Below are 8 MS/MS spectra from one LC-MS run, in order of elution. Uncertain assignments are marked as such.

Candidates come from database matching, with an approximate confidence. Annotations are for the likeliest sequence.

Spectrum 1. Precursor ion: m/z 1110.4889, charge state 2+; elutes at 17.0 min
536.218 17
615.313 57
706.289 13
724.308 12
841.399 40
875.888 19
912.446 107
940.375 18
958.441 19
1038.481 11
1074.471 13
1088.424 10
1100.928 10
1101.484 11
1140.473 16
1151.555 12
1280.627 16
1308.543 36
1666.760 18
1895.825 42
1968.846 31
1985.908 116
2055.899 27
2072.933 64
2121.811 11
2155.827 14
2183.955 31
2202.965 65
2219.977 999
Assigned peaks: [(536.218, "y5"), (724.308, "y7"), (940.375, "y9"), (1140.473, "y11"), (1308.543, "y13"), (615.313, "b6"), (841.399, "b8"), (912.446, "b9"), (1151.555, "b12"), (1280.627, "b13"), (1985.908, "b20"), (2072.933, "b21"), (706.289, "y7-H2O"), (1666.760, "b17-H2O"), (1968.846, "b20-NH3"), (2055.899, "b21-NH3"), (1101.484, "precursor-H2O^2"), (2219.977, "precursor")]
Hits: {"K(cam)AEGTAPEAPAAESESTTEASE": "25%", "(cam)-KAEGTAPEAPAAESESTTEASE": "10%"}
Too few site-determining ions to place the modification firmly.

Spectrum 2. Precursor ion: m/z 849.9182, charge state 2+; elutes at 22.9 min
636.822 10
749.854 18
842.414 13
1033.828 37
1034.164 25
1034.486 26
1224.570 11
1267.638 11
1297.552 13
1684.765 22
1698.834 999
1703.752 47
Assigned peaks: [(1267.638, "y12"), (749.854, "y15^2"), (1224.570, "b12"), (1698.834, "precursor")]
Hits: {"SISGSHLDQEGIVGGDK": "60%"}

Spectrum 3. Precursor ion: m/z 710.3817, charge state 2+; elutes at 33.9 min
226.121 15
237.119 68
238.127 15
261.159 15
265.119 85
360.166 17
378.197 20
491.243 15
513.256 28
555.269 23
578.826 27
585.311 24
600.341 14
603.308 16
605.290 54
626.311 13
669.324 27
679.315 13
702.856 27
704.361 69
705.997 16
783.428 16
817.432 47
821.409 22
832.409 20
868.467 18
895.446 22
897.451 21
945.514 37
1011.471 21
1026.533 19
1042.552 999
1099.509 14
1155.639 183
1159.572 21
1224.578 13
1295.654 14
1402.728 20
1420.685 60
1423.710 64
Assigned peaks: [(261.159, "y2"), (704.361, "y6"), (817.432, "y7"), (945.514, "y8"), (1042.552, "y9"), (1155.639, "y10"), (265.119, "b2"), (378.197, "b3"), (603.308, "b5"), (585.311, "b5-H2O"), (237.119, "a2"), (226.121, "PQ internal"), (669.324, "PQISEN internal")]
Hits: {"TYLPQISENINK": "99%"}
Precursor mass error: +5.8 ppm
Stretches of unproven order: T1-Y2, S7-I10, N11-K12

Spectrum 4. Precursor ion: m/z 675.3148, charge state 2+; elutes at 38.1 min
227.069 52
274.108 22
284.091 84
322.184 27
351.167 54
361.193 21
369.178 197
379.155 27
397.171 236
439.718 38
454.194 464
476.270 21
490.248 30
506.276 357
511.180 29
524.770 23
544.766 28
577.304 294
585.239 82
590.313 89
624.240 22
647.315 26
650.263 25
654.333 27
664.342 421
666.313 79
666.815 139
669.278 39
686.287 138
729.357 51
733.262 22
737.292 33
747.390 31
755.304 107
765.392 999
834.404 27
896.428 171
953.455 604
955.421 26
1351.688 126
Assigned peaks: [(322.184, "y2"), (506.276, "y4"), (577.304, "y5"), (664.342, "y6"), (765.392, "y7"), (896.428, "y8"), (953.455, "y9"), (227.069, "b2"), (284.091, "b3"), (397.171, "b4"), (454.194, "b5"), (585.239, "b6"), (686.287, "b7"), (647.315, "y6-NH3"), (747.390, "y7-H2O"), (439.718, "y8-H2O^2"), (524.770, "y10-H2O^2"), (379.155, "b4-H2O"), (755.304, "b8-H2O"), (369.178, "a4"), (666.313, "precursor-H2O^2")]
Hits: {"EN(-nh3)GLGMTSAPSFR": "70%"}

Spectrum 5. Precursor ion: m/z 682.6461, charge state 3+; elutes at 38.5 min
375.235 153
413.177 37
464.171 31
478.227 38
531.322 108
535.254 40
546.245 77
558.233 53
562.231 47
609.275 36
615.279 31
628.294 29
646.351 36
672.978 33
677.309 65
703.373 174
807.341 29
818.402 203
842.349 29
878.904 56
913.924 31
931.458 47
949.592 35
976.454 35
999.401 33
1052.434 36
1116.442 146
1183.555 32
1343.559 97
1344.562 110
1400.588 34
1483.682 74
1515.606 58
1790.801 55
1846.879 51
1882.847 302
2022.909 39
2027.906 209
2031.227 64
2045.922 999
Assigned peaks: [(375.235, "y3"), (531.322, "y5"), (646.351, "y6"), (703.373, "y7"), (842.349, "y8"), (478.227, "y9^2"), (1183.555, "y11"), (1483.682, "y13"), (1882.847, "y18"), (628.294, "y18^3"), (464.171, "b5"), (976.454, "b9"), (546.245, "b10^2"), (1343.559, "b12"), (1400.588, "b13"), (1515.606, "b14"), (413.177, "y8-NH3^2"), (2045.922, "precursor"), (1344.562, "b12+i")]
Hits: {"YGAGDVHYLDLDGDGVISR, carrying an aluminium ion in place of three protons (+23.958 Da) at an undetermined site": "90%"}

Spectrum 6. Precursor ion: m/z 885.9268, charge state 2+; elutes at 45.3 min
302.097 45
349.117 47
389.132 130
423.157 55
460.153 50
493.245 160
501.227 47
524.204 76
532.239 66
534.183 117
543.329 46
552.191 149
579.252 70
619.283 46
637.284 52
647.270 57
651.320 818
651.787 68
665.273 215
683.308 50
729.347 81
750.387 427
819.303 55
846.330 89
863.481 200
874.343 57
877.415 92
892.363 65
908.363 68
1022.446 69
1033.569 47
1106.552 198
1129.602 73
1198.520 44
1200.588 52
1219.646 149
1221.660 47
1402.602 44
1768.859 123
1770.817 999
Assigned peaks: [(493.245, "y4"), (651.320, "y6"), (750.387, "y7"), (863.481, "y8"), (1106.552, "y10"), (1219.646, "y11"), (389.132, "b4"), (552.191, "b5"), (665.273, "b6"), (908.363, "b8"), (534.183, "b5-H2O"), (647.270, "b6-H2O"), (637.284, "a6"), (877.415, "precursor-NH3^2"), (1770.817, "precursor"), (302.097, "EGD internal")]
Hits: {"SEGDYIN(deam)QLVSAGNFR": "45%", "SEGDYINQ(deam)LVSAGNFR": "45%"}
Too few site-determining ions to place the modification firmly.

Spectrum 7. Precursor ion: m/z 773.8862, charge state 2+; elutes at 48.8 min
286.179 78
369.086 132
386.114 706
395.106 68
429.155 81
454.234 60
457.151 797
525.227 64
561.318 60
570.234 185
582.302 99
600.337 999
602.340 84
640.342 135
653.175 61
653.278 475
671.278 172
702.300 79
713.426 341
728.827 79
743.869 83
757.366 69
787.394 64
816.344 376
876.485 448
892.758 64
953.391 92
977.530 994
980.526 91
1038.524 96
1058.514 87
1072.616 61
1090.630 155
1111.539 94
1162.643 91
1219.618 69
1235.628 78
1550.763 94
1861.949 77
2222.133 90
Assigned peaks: [(600.337, "y5"), (713.426, "y6"), (876.485, "y7"), (977.530, "y8"), (1090.630, "y9"), (386.114, "b3"), (457.151, "b4"), (570.234, "b5"), (671.278, "b6"), (1072.616, "y9-H2O"), (369.086, "b3-NH3"), (653.278, "b6-H2O"), (816.344, "b7-H2O"), (429.155, "a4"), (286.179, "ALT internal"), (454.234, "PQLD internal")]
Hits: {"C(cam)N(-nh3)QALTYLPQLDK": "50%", "C(cam)NQ(-nh3)ALTYLPQLDK": "25%"}
Too few site-determining ions to place the modification firmly.

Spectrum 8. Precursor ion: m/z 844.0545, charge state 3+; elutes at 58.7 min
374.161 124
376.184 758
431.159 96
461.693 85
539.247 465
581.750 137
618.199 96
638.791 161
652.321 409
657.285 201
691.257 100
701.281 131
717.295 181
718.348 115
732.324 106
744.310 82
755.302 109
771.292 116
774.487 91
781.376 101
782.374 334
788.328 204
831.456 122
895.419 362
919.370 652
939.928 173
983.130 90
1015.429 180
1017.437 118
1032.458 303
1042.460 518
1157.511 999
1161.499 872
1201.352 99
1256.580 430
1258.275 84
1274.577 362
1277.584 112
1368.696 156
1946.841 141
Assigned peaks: [(376.184, "y4"), (539.247, "y5"), (652.321, "y6"), (781.376, "y7"), (895.419, "y8"), (1157.511, "y10"), (1256.580, "y11"), (717.295, "b7"), (788.328, "b8"), (919.370, "b9"), (1032.458, "b10"), (1161.499, "b11"), (1274.577, "b12"), (771.292, "b8-NH3"), (1015.429, "b10-NH3")]
Hits: {"LGDNADMAMIELVDFNELYN(deam)GGK": "95%"}
Precursor mass error: +0.5 ppm
Stretches of unproven order: L1-M7, D14-F15, N20-K23

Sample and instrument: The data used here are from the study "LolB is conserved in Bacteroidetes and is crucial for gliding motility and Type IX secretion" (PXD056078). The sample under study is from Flavobacterium johnsoniae. The proteins were cleaved with trypsin. Instrument for these spectra: timsTOF Pro.